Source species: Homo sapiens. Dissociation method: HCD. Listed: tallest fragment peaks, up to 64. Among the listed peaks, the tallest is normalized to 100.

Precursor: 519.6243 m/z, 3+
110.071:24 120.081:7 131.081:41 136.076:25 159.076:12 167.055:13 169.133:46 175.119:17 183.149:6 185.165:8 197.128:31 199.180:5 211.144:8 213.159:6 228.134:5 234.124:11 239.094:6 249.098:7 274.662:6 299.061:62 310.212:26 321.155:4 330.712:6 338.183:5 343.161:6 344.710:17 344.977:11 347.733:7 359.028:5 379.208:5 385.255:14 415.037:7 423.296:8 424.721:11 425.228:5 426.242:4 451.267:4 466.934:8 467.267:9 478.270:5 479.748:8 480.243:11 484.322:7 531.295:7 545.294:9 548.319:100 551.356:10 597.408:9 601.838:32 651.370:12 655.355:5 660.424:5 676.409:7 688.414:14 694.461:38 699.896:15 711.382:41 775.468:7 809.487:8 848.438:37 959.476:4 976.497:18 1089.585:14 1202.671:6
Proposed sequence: SAPVLLQHYPLYR
Reliability: 99%
Next best: none in contention
Modifications: none
Chemical formula: C74H113N19O18
Error: -0.0 ppm
Bonds covered: 11 of 12
Protein: Metallophosphoesterase 1 (MPPE1, Q53F39)
Position in protein: 242-254
Neutral mass: 1555.851 Da
Peak annotations: {"175.119": "y1", "338.183": "y2", "451.267": "y3", "548.319": "y4", "274.662": "y4++", "711.382": "y5", "848.438": "y6", "424.721": "y6++", "976.497": "y7", "1089.585": "y8", "545.294": "y8++", "1202.671": "y9", "601.838": "y9++", "651.370": "y10++", "699.896": "y11++", "466.934": "y11+++", "159.076": "b2", "321.155": "y2-NH3", "531.295": "y4-NH3", "959.476": "y7-NH3", "480.243": "y7-NH3++", "131.081": "a2", "228.134": "a3", "169.133": "int(PV-CO)", "183.149": "int(PL-CO)", "185.165": "int(VL-CO)", "197.128": "int(PV)", "211.144": "int(PL)", "213.159": "int(VL)", "310.212": "int(PVL)", "379.208": "int(LQH)", "423.296": "int(PVLL)", "551.356": "int(PVLLQ)", "688.414": "int(PVLLQH)", "110.071": "imm H", "136.076": "imm Y", "467.267": "y11+++ isotope"}